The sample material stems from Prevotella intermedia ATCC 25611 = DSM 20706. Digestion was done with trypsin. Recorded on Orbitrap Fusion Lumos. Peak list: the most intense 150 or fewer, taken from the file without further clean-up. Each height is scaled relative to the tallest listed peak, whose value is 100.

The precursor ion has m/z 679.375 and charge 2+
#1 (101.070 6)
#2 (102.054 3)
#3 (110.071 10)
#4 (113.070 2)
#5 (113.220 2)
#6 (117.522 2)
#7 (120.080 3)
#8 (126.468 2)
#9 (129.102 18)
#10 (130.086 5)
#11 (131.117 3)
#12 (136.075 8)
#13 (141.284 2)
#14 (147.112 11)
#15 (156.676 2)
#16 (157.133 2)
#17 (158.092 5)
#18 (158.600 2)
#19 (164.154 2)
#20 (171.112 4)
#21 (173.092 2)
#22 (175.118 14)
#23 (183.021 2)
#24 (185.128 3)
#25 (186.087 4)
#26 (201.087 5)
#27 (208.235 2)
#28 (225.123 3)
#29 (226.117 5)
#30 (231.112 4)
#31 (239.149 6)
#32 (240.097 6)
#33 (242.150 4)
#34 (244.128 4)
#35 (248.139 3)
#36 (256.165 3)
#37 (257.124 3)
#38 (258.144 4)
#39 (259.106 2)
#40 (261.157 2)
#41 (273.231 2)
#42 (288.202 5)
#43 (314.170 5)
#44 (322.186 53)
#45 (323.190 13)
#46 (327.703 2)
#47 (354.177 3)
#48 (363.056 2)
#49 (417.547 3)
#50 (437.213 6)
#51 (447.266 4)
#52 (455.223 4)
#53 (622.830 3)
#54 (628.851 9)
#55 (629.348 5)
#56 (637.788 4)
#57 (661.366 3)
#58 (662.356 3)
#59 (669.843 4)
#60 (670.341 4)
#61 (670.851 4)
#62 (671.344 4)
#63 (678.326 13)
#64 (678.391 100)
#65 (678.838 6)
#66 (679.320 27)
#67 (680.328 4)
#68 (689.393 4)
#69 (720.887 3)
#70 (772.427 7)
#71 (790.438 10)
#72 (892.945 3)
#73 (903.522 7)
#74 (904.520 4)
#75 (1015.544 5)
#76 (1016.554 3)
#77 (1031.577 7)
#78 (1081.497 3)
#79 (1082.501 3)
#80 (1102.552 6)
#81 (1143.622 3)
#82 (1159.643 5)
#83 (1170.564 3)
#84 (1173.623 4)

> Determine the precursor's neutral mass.
With 1.00728 as the proton mass, (m/z − 1.00728) × 2 = 1356.735 Da.

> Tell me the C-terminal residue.
K, that is, lysine.

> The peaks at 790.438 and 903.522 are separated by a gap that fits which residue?
For a gap of 113.084, the match is leucine or isoleucine (L/I), with residue mass 113.084.

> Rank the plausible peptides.
- TPQQITLEGSRK, probability 99%

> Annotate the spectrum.
129.102 → y1-H2O
147.112 → y1
790.438 → y7
628.851 → y11^2
1031.577 → y9
772.427 → y7-H2O
903.522 → y8
437.213 → b4-H2O
101.070 → Imm-Q
130.086 → y1-NH3
1159.643 → y10
629.348 → y11^2 M+1
689.393 → y6
447.266 → y4
171.112 → a2
904.520 → y8 M+1
455.223 → b4
102.054 → Imm-E
354.177 → int. PQQ

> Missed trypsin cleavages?
n = 1; after R11.

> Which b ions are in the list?
b4.